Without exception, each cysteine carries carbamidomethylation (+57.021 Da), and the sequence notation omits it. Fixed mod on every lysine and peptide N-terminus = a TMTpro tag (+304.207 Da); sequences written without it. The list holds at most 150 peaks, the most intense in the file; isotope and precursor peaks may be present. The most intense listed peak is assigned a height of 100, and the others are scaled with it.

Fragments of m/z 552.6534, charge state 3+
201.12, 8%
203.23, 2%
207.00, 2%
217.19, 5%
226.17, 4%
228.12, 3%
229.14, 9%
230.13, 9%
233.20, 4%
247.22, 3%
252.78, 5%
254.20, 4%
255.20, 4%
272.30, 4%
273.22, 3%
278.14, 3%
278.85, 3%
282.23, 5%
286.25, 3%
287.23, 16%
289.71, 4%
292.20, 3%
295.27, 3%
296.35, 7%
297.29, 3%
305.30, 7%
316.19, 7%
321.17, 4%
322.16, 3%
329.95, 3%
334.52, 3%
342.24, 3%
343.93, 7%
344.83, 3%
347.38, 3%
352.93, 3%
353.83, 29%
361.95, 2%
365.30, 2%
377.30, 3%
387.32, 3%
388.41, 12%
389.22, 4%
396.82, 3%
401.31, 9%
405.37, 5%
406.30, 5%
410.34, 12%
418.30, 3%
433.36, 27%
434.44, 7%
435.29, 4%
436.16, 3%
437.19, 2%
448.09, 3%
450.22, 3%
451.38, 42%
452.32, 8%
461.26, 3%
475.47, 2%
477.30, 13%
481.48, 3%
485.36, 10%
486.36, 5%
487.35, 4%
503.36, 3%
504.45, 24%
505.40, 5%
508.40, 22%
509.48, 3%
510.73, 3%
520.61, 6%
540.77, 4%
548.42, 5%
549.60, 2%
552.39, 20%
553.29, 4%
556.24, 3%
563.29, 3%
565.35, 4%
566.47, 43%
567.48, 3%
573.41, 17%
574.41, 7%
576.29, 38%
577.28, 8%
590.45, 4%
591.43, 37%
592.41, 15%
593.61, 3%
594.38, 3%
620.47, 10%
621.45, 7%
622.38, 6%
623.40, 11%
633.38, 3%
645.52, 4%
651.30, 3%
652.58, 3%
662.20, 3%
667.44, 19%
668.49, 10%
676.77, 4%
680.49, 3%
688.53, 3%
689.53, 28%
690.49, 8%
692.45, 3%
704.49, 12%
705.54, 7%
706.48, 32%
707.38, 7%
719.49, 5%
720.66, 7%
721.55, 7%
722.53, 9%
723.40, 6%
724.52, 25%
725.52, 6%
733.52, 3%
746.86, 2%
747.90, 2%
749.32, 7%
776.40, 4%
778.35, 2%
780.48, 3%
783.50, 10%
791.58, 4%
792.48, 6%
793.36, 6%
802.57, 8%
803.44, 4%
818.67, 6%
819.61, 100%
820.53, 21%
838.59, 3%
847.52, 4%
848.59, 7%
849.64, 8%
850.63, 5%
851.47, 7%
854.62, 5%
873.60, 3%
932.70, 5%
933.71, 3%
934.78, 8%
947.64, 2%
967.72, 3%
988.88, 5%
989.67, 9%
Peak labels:
  401.31 b5-H2O^2
  410.34 b5^2 or y5-H2O^2
  433.36 b1
  434.44 b1 13C
  451.38 y1
  452.32 y1 13C
  504.45 b2
  505.40 b2 13C
  566.47 y2
  567.48 y2 13C
  573.41 b3-H2O
  591.43 b3
  592.41 b3 13C
  667.44 y3
  668.49 y3 13C
  704.49 b4
  706.48 y4-H2O
  707.38 y4-H2O 13C
  724.52 y4
  725.52 y4 13C
  819.61 b5
  820.53 b5 13C
  932.70 b6
  933.71 b6 13C
  989.67 b7
Top hit: QASLDLGTDK (confident)
PTMs: only the fixed ones | Chemical formula: C59[13C]14H124N14[15N]4O24 | Mass error: -0.2 ppm | Share of listed intensity explained: 41% | Bonds covered: 9 of 9 | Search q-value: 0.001 | Taxon: Homo sapiens | Observed mass: 1654.938 Da | Residues the ladder does not order: none

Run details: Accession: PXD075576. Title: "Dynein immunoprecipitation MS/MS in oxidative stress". Taxon: Homo sapiens. Digestion protease: trypsin. MS/MS on Orbitrap Eclipse, fragmentation by HCD. MS2 resolution: low (0.5 m/z tolerance).